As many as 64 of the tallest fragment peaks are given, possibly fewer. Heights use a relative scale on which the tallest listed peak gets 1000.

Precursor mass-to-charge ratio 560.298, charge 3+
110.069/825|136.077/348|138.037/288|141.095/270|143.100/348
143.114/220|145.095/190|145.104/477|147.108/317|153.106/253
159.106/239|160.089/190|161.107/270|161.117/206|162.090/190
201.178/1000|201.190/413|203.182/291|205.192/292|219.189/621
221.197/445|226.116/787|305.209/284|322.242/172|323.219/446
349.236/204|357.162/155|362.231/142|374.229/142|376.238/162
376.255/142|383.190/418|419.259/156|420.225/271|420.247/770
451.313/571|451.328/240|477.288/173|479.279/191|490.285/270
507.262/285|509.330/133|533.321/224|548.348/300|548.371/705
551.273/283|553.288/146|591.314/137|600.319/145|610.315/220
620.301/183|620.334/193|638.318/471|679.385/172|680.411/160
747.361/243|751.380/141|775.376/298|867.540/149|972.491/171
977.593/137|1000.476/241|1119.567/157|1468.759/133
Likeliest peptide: (+304.21)-DMSHPQMPK(+304.21)
ID confidence: 0.99
Modifications: an iTRAQ 8-plex tag on the N-terminus and an iTRAQ 8-plex tag on K9 | Elemental formula: C58[13C]14H119N19[15N]2O20S2 | Theoretical neutral mass: 1677.8792 Da | Bond coverage: 7 of 8 | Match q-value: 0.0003
Labelled peaks:
451.313  y1
548.371  y2
420.247  b1
551.273  b2
638.318  b3
775.376  b4
1000.476  b6
620.301  b3-H2O
610.315  a3
972.491  a6
357.162  internal PQM
110.069  immonium H

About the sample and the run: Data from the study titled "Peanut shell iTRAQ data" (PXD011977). The sample was prepared from Arachis hypogaea. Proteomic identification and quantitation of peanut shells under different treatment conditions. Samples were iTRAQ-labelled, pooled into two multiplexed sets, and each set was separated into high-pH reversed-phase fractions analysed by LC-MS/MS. Experimental condition: run type: fraction series; material: shell; extract: high-pH reversed-phase peptide fraction; itraq channels: mixed treatment conditions. Digestion was done with trypsin. Instrument: TripleTOF 5600.